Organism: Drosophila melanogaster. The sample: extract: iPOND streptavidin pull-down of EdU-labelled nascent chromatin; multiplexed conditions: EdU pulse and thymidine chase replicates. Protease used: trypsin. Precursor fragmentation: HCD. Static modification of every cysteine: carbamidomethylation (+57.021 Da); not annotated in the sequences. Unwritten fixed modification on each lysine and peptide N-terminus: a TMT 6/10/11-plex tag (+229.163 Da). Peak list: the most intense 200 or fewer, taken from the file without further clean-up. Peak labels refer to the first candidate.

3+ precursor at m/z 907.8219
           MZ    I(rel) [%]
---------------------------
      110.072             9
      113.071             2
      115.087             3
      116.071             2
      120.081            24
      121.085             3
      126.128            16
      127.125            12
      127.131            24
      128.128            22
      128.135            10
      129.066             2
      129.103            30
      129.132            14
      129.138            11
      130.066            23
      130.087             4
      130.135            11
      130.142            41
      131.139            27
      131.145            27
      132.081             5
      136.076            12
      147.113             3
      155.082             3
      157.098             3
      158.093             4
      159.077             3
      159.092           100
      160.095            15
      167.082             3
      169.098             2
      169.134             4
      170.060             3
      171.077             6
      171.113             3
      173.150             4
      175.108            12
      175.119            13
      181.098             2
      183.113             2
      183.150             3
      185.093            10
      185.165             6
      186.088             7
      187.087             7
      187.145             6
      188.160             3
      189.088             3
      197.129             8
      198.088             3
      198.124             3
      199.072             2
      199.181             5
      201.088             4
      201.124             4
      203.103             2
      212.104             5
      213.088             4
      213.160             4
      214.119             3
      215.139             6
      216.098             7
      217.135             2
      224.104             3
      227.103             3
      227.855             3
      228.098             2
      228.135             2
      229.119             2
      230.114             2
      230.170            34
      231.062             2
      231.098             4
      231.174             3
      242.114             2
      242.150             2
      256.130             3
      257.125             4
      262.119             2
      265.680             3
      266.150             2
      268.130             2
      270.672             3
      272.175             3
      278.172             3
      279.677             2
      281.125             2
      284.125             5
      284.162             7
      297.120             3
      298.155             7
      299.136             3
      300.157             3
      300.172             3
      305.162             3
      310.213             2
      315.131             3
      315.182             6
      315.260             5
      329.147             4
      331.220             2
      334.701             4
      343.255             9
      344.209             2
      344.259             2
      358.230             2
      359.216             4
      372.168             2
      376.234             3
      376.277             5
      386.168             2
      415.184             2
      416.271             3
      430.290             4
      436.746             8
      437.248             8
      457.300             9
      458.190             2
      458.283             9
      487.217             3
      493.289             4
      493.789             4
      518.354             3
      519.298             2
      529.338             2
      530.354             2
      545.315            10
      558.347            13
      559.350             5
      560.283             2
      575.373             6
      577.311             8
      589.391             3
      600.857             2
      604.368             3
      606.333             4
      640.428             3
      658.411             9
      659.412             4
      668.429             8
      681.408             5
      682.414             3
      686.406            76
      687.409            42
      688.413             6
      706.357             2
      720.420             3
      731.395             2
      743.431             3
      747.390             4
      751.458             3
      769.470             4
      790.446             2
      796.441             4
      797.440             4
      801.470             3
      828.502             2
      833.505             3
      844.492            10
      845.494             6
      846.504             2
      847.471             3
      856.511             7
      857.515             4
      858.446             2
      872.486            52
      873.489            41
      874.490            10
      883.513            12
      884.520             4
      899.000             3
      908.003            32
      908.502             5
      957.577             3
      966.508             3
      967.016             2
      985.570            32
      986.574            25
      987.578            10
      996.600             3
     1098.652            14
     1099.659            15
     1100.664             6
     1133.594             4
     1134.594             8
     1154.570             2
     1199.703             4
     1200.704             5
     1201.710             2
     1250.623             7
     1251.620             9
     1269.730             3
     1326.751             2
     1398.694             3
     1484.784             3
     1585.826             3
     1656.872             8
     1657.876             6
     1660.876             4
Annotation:
- 175.12: y1
- 577.31: y5
- 706.36: y6
- 1250.62: y11
- 359.22: b1
- 458.28: b2
- 769.47: b5
- 883.51: b6
- 996.60: b7
- 158.09: y1-NH3
- 305.16: y2-NH3
- 560.28: y5-NH3
- 751.46: b5-H2O
- 331.22: a1
- 430.29: a2
- 120.08: immonium F
- 230.17: intact tag
- 126.13: reporter ion
- 127.13: reporter ion
- 127.13: reporter ion
- 128.13: reporter ion
- 128.14: reporter ion
- 129.13: reporter ion
- 129.14: reporter ion
- 130.14: reporter ion
- 130.14: reporter ion
- 131.14: reporter ion
- 131.15: reporter ion
- 121.09: immonium F 13C
- 231.17: intact tag 13C
- 884.52: b6 13C
- 1251.62: y11 13C
Top candidate: EVPITNISQIFPSNFVEPSAFR 90%
PTMs: only the fixed ones | Monoisotopic mass: 2720.4377 Da | Intensity explained: 25% | Bond coverage: 9 of 21